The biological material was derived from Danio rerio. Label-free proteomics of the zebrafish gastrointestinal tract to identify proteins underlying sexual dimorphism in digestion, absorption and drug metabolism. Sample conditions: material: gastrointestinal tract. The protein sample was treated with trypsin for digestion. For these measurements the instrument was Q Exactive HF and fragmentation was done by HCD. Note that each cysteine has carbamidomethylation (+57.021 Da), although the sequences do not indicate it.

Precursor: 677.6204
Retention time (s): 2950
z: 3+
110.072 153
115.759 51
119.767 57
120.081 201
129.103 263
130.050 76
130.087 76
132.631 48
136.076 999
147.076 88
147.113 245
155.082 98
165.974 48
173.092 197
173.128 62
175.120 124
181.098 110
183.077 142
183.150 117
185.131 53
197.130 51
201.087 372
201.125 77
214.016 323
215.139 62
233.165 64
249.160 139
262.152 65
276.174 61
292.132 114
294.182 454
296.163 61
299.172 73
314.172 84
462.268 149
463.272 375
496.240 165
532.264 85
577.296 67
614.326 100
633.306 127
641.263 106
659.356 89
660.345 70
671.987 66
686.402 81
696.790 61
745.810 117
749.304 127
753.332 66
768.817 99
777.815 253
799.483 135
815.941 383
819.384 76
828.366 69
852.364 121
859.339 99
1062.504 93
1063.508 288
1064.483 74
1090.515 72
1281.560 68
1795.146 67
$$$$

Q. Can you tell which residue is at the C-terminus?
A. K = lysine.

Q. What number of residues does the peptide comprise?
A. Residue count: 17.

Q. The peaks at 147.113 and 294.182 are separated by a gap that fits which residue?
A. Measured gap 147.069 versus residue mass 147.068: a match to phenylalanine (F).

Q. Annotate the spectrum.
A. 147.113 is y1; 294.182 is y2; 496.240 is y4; 633.306 is y5; 819.384 is y6; 641.263 is y10++; 749.304 is y12++; 777.815 is y13++; 859.339 is y14++; 201.087 is b2; 314.172 is b3; 129.103 is y1-H2O; 130.087 is y1-NH3; 276.174 is y2-H2O; 696.790 is y11-H2O++; 745.810 is y13-CH4SO++; 768.817 is y13-H2O++; 183.077 is b2-H2O; 296.163 is b3-H2O; 173.092 is a2; 110.072 is immonium H; 120.081 is immonium F; 136.076 is immonium Y

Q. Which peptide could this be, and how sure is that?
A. EALYGSEGEEM(+15.99)WHSDFK 99%

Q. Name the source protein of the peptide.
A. Uncharacterized protein isoform X1 (hla-dpa1, A0AB32TP70), residues 37 to 53.

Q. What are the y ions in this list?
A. y1, y2, y4, y5, y6, y10, y12, y13 and y14.

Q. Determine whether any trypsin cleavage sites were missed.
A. None.